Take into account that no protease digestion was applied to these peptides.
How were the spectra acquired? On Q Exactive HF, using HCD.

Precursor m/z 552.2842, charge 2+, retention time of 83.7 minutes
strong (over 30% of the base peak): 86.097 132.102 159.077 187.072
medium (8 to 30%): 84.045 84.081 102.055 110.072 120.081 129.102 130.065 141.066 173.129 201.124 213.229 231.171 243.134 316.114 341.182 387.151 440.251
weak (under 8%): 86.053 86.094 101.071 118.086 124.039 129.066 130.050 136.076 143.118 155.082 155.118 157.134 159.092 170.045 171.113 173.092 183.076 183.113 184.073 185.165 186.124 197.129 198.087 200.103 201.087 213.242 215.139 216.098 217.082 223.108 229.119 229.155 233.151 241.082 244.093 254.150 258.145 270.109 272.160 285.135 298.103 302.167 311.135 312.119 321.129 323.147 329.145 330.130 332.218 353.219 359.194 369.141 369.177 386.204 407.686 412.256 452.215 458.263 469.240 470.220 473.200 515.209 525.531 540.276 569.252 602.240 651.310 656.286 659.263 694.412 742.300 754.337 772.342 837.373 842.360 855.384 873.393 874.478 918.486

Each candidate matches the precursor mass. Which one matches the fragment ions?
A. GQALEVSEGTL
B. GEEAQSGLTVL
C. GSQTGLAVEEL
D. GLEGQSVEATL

The answer is B, GEEAQSGLTVL. Ion types: b and y; matched: 3 for A, 11 for B, 1 for C and 3 for D.

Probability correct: 0.99
Explained peaks: 84.045 = E-H2O immonium; 86.097 = L/I immonium; 101.071 = Q immonium; 102.055 = E immonium; 132.102 = y1; 143.118 = internal GL-CO; 159.077 = a2; 171.113 = internal GL; 173.092 = internal EA-CO; 173.129 = internal TV-CO; 183.076 = internal EA-H2O; 183.113 = internal TV-H2O; 187.072 = b2; 197.129 = internal LT-H2O; 198.087 = internal QS-H2O; 200.103 = internal AQ; 201.087 = internal EA; 201.124 = internal TV; 215.139 = internal LT; 216.098 = internal QS; 231.171 = y2; 254.150 = internal GLT-H2O; 258.145 = internal SGL; 272.160 = internal GLT; 298.103 = b3-H2O; 311.135 = internal EAQ-H2O; 312.119 = internal EEA-H2O; 316.114 = b3; 329.145 = internal EAQ; 330.130 = internal EEA; 332.218 = y3; 359.194 = internal SGLT; 369.141 = b4-H2O; 386.204 = internal QSGL; 387.151 = b4; 515.209 = b5; 602.240 = b6; 659.263 = b7; 754.337 = b8-H2O; 772.342 = b8; 855.384 = b9-H2O; 873.393 = b9